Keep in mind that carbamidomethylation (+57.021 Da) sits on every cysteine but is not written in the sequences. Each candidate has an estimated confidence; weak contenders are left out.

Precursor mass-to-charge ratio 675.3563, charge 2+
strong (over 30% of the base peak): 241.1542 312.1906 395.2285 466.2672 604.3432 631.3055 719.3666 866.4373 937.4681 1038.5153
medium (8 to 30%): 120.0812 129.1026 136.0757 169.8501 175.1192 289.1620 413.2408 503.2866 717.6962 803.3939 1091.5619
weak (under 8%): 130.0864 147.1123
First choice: (+27.99)-VLATAFDTTLGGR
Confidence in the match: 90%
Competing matches: nothing close
PTMs: formylation on the N-terminus
Molecular formula: C59H96N16O20
Calculated mass: 1348.6987 Da
Error: -0.5 ppm
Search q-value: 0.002
Observed mass: 1348.698 Da
Marked peaks: 120.0812 = immonium F | 175.1192 = y(1) | 241.1542 = b(2) | 289.1620 = y(3) | 312.1906 = b(3) | 395.2285 = b(4)-18 | 413.2408 = b(4) | 466.2672 = b(5)-18 | 503.2866 = y(5) | 604.3432 = y(6) | 719.3666 = y(7) | 866.4373 = y(8) | 937.4681 = y(9) | 1038.5153 = y(10) | 1091.5619 = y(11)-18

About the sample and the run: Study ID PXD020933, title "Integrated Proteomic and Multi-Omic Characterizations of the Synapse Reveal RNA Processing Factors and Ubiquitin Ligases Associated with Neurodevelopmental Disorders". Species listed for the study: Homo sapiens and Mus musculus. Conditions of this sample: strain: hiPSC-derived induced neurons; material: induced neurons; time: 3 weeks; extract: postsynaptic density fraction. Proteins were cut into peptides with trypsin. Instrument = Q Exactive; fragmentation = HCD.